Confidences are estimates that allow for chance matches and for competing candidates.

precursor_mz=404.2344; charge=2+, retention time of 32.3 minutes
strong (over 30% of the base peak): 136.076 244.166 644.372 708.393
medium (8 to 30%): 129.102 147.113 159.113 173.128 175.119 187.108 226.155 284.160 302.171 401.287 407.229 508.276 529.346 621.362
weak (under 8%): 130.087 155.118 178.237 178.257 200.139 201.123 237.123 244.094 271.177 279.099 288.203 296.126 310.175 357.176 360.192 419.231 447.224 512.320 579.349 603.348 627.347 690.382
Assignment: VSLTYPK [0.99]
Mods: none
Elemental formula: C38H62N8O11
Theoretical neutral mass: 806.4538 Da
Error: +0.5 ppm
Intensity explained: 72%
Backbone bonds with an ion: 6 of 6
What each peak is:
129.102 y1-H2O
130.087 y1-NH3
136.076 Imm-Y
147.113 y1
159.113 a2
173.128 SL-CO internal
187.108 b2
201.123 SL internal
226.155 y2-H2O
244.166 y2
284.160 SLT-H2O internal
302.171 SLT internal
407.229 y3
508.276 y4
603.348 y5-H2O
621.362 y5
690.382 y6-H2O
708.393 y6

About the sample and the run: Source organism: Moorella thermoacetica ATCC 39073. Experimental condition: strain: ATCC 39073. For digestion, trypsin was used. Which instrument and fragmentation? Orbitrap Fusion Lumos and HCD.